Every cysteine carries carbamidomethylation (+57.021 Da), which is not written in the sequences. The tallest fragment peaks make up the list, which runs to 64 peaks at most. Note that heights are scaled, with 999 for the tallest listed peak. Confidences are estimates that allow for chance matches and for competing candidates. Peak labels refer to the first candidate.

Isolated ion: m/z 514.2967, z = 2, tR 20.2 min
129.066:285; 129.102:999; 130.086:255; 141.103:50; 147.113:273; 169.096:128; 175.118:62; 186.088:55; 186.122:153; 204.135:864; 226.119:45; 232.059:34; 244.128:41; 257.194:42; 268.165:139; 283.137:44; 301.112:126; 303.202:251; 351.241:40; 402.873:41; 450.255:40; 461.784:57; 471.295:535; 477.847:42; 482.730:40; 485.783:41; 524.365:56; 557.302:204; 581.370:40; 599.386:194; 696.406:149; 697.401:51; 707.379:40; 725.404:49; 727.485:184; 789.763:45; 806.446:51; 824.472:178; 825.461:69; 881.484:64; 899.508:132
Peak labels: {"147.113": "y1", "204.135": "y2", "303.202": "y3", "471.295": "y5", "599.386": "y6", "727.485": "y7", "485.783": "y10²⁺", "129.066": "b2", "186.088": "b3", "301.112": "b4", "557.302": "b6", "725.404": "b8", "824.472": "b9", "881.484": "b10", "129.102": "y1-H2O", "130.086": "y1-NH3", "186.122": "y2-H2O", "707.379": "b8-H2O", "806.446": "b9-H2O", "697.401": "a8", "141.103": "int. PA-CO", "169.096": "int. PA", "244.128": "int. DK", "268.165": "int. PAV"}
Matches:
- GAGDKKPAVGK: high, 99%
Monoisotopic mass: 1026.5822 Da; Precursor error: -3.3 ppm; Explained intensity: 84%; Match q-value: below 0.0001; Precursor neutral mass: 1026.579 Da; Order not fixed by the main ion series: P7-A8

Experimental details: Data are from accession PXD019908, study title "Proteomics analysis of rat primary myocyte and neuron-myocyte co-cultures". Sample from Rattus norvegicus. The sample was digested using trypsin. Spectra were acquired on Q Exactive.